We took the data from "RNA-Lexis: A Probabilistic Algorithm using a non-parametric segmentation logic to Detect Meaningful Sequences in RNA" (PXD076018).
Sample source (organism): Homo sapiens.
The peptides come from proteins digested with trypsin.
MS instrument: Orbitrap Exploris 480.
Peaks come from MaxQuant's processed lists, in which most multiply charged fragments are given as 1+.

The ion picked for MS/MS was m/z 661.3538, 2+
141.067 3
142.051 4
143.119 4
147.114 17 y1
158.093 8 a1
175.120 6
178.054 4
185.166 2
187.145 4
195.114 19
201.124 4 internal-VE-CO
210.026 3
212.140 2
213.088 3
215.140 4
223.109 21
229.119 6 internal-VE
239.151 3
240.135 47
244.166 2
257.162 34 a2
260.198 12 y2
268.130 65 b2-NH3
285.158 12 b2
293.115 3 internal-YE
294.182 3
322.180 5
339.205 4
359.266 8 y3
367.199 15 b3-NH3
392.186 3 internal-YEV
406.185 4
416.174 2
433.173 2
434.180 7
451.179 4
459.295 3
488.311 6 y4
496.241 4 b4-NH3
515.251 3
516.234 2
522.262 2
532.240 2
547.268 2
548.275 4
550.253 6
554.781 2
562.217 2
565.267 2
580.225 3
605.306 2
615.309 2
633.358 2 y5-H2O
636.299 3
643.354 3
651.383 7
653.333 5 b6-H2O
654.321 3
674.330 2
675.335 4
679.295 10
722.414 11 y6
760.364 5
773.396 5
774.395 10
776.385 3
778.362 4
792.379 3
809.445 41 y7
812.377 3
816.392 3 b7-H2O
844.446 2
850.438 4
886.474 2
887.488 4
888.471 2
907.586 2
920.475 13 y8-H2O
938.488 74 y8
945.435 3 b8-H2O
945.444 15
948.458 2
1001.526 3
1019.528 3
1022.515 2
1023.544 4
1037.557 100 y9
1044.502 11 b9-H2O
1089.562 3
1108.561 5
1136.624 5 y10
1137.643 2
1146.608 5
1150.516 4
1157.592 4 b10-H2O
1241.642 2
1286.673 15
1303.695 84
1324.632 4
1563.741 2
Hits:
- [Carbamidomethyl]-QVVESAYEVIK (65%)